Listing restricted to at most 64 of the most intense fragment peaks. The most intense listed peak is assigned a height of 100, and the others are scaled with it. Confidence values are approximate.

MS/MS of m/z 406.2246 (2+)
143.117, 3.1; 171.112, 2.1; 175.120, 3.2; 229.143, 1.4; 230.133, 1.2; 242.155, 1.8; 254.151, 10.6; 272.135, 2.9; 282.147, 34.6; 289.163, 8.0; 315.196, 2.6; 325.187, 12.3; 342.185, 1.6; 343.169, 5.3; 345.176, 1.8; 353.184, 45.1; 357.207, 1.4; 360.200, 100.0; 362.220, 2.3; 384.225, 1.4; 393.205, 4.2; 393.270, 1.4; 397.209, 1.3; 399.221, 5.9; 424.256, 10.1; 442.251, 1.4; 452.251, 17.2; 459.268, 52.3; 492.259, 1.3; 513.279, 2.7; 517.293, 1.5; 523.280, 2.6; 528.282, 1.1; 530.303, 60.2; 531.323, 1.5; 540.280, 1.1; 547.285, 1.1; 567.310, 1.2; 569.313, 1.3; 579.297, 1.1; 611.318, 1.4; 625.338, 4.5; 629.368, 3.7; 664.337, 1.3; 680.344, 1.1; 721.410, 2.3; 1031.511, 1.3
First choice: (-17.03)-QAVAVANR
Reliability: very high
Calculated mass: 810.4348 Da | Precursor mass error: -0.2 ppm | Bond coverage: 6 of 7 | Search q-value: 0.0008 | Measured neutral mass: 810.435 Da
Peaks accounted for: y1 at 175.120 | y2 at 289.163 | y3 at 360.200 | y4 at 459.268 | y5 at 530.303 | y6 at 629.368 | y6++ at 315.196 | b3 at 282.147 | b4 at 353.184 | b5 at 452.251 | b6 at 523.280 | y2-NH3 at 272.135 | y3-NH3 at 343.169 | y5-NH3 at 513.279 | a3 at 254.151 | a4 at 325.187 | a5 at 424.256 | int(AV-CO) at 143.117 | int(AV) at 171.112

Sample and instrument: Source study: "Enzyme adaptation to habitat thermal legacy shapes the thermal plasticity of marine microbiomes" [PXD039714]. Native proteomes of marine sediment microbial communities from sites along a latitudinal temperature gradient were analysed by shotgun proteomics. The study asks whether enzyme thermal adaptation to habitat temperature (mean annual temperature and variability) explains microbiome thermal plasticity. For digestion, trypsin was used. Mass spectrometer: TripleTOF 5600.